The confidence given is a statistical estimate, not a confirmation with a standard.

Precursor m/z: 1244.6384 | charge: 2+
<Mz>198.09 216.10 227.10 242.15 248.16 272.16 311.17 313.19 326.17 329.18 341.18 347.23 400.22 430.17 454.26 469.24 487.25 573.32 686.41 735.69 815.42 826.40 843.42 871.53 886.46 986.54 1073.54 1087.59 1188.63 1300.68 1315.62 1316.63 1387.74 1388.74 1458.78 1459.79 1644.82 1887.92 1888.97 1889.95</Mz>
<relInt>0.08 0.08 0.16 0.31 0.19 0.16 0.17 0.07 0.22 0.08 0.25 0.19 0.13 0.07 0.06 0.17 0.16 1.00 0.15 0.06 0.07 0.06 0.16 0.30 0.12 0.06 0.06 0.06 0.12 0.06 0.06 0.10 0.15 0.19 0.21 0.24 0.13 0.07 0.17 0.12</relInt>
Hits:
  SALQSINEWAAQTTDGKLPEVTK selected as M+1 (0.90)
Modified residues: none; Elemental formula: C108H175N29O38; Calculated mass: 2486.2653 Da; Backbone bonds with an ion: 15 of 22; Protein's organism: Homo sapiens; Order not shown by the fragments: S1-L3, N7-E8, A11-Q12, G16-K17, P19-E20, T22-K23
Ions assigned: 198.09: int. QS-H2O, 216.10: int. QS, 227.10: int. PE, 242.15: int. LQ, 248.16: y2, 272.16: b3, 311.17: int. LQS-H2O, 313.19: int. ALQ, 326.17: int. PEV, 329.18: int. LQS, 347.23: y3, 400.22: b4, 430.17: int. NEW, 469.24: b5-H2O, 487.25: b5, 573.32: y5, 686.41: y6, 815.42: a8, 826.40: b8-NH3, 843.42: b8, 871.53: y8, 986.54: y9, 1087.59: y10, 1188.63: y11, 1387.74: y13, 1388.74: y13 isotope, 1458.78: y14, 1459.79: y14 isotope, 1887.92: y17

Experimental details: The sample analysed here came from Homo sapiens. Recorded for this sample: strain: HEK293; material: NOX4 co-immunoprecipitate from cell lysate; treatment: bait: anti-NOX4 antibody; mixed: NOX4 overexpressing versus control HEK293 cells; fraction: gel slice 05. Proteolysis: trypsin. Fragmentation mode: HCD.